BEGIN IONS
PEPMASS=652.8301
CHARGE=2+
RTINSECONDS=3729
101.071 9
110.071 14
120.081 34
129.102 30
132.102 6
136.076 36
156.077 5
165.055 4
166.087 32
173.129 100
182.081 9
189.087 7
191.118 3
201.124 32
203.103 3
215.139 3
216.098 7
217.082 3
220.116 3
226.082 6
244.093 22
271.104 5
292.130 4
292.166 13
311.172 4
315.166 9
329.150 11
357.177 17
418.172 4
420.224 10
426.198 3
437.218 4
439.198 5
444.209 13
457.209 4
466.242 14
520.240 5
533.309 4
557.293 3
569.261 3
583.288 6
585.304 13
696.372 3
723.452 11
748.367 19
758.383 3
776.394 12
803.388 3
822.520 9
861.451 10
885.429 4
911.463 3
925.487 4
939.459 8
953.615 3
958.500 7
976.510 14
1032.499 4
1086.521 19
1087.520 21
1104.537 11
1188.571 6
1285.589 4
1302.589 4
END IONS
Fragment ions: [(166.09, "y1"), (329.15, "y2"), (457.21, "y3"), (585.30, "y4"), (748.37, "y5"), (861.45, "y6"), (1104.54, "y8"), (201.12, "b2"), (315.17, "b3"), (444.21, "b4"), (557.29, "b5"), (976.51, "b8"), (439.20, "y3-H2O"), (1086.52, "y8-H2O"), (1087.52, "y8-NH3"), (426.20, "b4-H2O"), (958.50, "b8-H2O"), (173.13, "a2"), (216.10, "int NE-CO"), (226.08, "int NE-H2O"), (244.09, "int NE"), (292.13, "int QY"), (292.17, "int YK"), (357.18, "int NEI"), (420.22, "int YKQ"), (520.24, "int NEIY"), (533.31, "int IYKQ"), (583.29, "int YKQY"), (101.07, "Imm-Q"), (120.08, "Imm-F"), (136.08, "Imm-Y")]
Best hit: TVNEIYKQYF, 99%
Theoretical neutral mass: 1303.6449 Da
Share of listed intensity explained: 71%
Bond coverage: 8 of 9
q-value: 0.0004
Protein: 2-iminobutanoate/2-iminopropanoate deaminase (RIDA, P52758)
Location: 91-100
Species: Homo sapiens
Measured neutral mass: 1303.646 Da
Order taken from the database: T1-V2

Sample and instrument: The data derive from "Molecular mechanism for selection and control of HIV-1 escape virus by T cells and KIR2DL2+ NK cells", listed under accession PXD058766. The study's record names Homo sapiens and Human immunodeficiency virus 1. Recorded for this sample: strain: CD4.221-C*12:02; material: B lymphoblastoid cells; treatment: HIV-1 NL4-3 PolV472A infection; genotype: virus Pol V472A mutant; time: 3 days post infection; extract: HLA class I peptides (W6/32 immunoprecipitation); fraction: even fraction pool. Digestion enzyme: none used. For these measurements the instrument was Q Exactive HF.